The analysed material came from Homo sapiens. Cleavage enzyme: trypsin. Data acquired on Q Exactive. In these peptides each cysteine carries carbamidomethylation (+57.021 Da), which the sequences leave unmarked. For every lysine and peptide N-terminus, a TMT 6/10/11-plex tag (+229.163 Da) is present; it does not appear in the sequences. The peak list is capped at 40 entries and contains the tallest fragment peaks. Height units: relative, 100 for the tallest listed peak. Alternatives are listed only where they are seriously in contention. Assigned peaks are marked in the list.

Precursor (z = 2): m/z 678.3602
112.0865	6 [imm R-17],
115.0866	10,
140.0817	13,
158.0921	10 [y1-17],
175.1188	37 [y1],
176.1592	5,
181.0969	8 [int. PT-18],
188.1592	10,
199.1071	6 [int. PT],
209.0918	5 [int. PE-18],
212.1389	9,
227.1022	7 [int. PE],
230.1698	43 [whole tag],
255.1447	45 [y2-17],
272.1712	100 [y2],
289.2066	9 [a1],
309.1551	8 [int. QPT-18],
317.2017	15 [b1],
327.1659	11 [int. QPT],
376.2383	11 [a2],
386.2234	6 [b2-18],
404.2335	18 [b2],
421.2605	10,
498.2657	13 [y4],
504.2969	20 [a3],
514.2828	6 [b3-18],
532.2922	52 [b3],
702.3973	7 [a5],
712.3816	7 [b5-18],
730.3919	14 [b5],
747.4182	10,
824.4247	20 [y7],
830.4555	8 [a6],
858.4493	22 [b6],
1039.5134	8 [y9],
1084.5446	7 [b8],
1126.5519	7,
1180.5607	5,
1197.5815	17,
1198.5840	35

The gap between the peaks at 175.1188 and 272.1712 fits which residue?
It works out to 97.0524, which fits proline (P) (residue mass 97.0528).

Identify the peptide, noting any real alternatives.
SSQPTQPEPR
Certainty: near certain, 99%